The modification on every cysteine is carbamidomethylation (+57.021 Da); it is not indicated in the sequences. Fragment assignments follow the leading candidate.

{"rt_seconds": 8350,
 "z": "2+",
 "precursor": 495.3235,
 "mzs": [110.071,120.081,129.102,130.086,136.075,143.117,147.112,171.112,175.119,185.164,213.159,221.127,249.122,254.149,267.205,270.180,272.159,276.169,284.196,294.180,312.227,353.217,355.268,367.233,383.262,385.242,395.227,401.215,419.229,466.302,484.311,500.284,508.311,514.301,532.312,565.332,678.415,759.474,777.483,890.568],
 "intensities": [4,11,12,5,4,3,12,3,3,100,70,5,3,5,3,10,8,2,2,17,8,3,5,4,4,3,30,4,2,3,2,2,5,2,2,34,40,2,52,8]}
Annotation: 147.112 y(1) | 294.180 y(2) | 395.227 y(3) | 508.311 y(4) | 565.332 y(5) | 678.415 y(6) | 777.483 y(7) | 890.568 y(8) | 213.159 b(2) | 312.227 b(3) | 129.102 y(1)-H2O | 130.086 y(1)-NH3 | 276.169 y(2)-H2O | 759.474 y(7)-H2O | 185.164 a(2) | 143.117 internal LG-CO | 171.112 internal LG | 221.127 internal TF-CO | 249.122 internal TF | 254.149 internal GIT-H2O | 270.180 internal VLG | 272.159 internal GIT | 284.196 internal LGI | 383.262 internal LVLG | 385.242 internal LGIT | 419.229 internal GITF | 120.081 Imm-F
Call: VLVLGITFK (very high, 99%)
Molecular formula: C49H84N10O11
Theoretical neutral mass: 988.6321 Da
Error: +0.3 ppm
Share of listed intensity explained: 92%
Precursor neutral mass: 988.632 Da

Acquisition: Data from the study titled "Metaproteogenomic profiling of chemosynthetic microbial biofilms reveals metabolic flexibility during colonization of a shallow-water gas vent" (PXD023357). Sample conditions: organism: microbial mat metagenome (Epsilon- and Gammaproteobacteria); material: filamentous microbial biofilm; setting: shallow-water marine gas vent, about 3 m depth; extract: total protein, Laemmli buffer and urea, in-gel trypsin digest; method: label-free nanoLC-MS/MS, C18, Q Exactive HF, data-dependent acquisition. Digest: trypsin.